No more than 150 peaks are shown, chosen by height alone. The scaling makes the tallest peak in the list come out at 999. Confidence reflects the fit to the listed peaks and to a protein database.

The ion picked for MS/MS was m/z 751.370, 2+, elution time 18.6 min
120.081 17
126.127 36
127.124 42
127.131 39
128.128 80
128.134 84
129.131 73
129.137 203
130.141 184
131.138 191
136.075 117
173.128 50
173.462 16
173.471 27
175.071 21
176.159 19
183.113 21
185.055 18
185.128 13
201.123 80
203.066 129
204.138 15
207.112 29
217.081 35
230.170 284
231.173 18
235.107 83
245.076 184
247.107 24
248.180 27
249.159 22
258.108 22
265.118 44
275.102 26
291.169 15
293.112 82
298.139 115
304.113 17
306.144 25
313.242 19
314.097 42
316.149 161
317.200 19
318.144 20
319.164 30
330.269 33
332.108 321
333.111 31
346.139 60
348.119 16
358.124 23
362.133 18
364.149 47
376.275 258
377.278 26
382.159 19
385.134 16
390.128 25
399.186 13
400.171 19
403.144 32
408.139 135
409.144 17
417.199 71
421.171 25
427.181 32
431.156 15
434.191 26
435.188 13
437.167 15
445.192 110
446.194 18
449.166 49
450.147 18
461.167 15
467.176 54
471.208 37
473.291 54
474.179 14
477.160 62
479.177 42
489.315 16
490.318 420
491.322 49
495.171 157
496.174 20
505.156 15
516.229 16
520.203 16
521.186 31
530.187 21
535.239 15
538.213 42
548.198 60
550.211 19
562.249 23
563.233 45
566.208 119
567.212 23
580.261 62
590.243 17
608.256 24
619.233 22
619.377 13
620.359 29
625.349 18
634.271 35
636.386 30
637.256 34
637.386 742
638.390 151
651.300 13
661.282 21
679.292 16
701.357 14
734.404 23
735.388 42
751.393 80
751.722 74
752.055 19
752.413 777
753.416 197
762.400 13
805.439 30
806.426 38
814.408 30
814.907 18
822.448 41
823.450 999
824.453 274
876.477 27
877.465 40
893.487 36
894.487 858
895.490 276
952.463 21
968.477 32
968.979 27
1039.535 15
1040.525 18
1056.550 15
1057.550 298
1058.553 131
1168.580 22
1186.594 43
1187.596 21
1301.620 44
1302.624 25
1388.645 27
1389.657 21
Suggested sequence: ISDEYAADFNK[TMT6plex] (99%)
Monoisotopic mass: 1500.7299 Da | Share of listed intensity explained: 76% | Protein match: Mitochondrial heat shock protein 60-like protein (CTHT_0006080, G0RYB3) | Residues: 497-507 | Taxon: Chaetomium thermophilum
Annotation:
- immonium F, 120.081
- tag reporter, 126.127
- tag reporter, 127.124
- tag reporter, 127.131
- tag reporter, 128.128
- tag reporter, 128.134
- tag reporter, 129.131
- tag reporter, 129.137
- tag reporter, 130.141
- tag reporter, 131.138
- immonium Y, 136.075
- a_2, 173.128
- internal-SD-CO, 175.071
- b_2-H2O, 183.113
- internal-SD-H2O, 185.055
- b_2, 201.123
- internal-SD, 203.066
- internal-YA-CO, 207.112
- internal-DE-CO, 217.081
- tag ion, 230.170
- tag ion iso1, 231.173
- internal-YA, 235.107
- internal-DE, 245.076
- internal-AAD, 258.108
- internal-EY-CO, 265.118
- internal-EY-H2O, 275.102
- internal-EY, 293.112
- b_3-H2O, 298.139
- internal-YAA, 306.144
- internal-SDE-H2O, 314.097
- b_3, 316.149
- internal-SDE, 332.108
- internal-SDE iso1, 333.111
- internal-EYA-H2O, 346.139
- internal-EYA, 364.149
- y_1, 376.275
- y_1 iso1, 377.278
- internal-DEY-H2O, 390.128
- internal-DEY, 408.139
- internal-DEY iso1, 409.144
- a_4, 417.199
- internal-YAAD, 421.171
- b_4-H2O, 427.181
- internal-EYAA, 435.188
- b_4, 445.192
- b_4 iso1, 446.194
- y_2-NH3, 473.291
- internal-DEYA, 479.177
- y_2, 490.318
- y_2 iso1, 491.322
- internal-SDEY, 495.171
- internal-SDEY iso1, 496.174
- a_5, 580.261
- b_5-H2O, 590.243
- b_5, 608.256
- y_3-H2O, 619.377
- y_3-NH3, 620.359
- y_3, 637.386
- y_3 iso1, 638.390
- a_6, 651.300
- b_6-H2O, 661.282
- b_6, 679.292
- y_4-H2O, 734.404
- y_4-NH3, 735.388
- y_5-H2O, 805.439
- y_5-NH3, 806.426
- y_5, 823.450
- y_5 iso1, 824.453
- y_6-H2O, 876.477
- y_6-NH3, 877.465
- y_6, 894.487
- y_6 iso1, 895.490
- y_7-H2O, 1039.535
- y_7-NH3, 1040.525
- y_7, 1057.550
- y_7 iso1, 1058.553
- y_8-H2O, 1168.580
- y_8, 1186.594
- y_8 iso1, 1187.596
- y_9, 1301.620
- y_9 iso1, 1302.624
- y_10, 1388.645
- y_10 iso1, 1389.657

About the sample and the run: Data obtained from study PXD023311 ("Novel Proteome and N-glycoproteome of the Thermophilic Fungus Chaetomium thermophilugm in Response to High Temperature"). Origin (species): Thermochaetoides thermophila. Conditions of this sample: strain: CGMCC 3.17990; material: mycelium; medium: CCM medium; time: 3 days growth; temperature: 30, 50 and 55 °C mixed in one TMT set; fraction: 1. The enzyme used for digestion was trypsin. Instrument: Q Exactive Plus, HCD.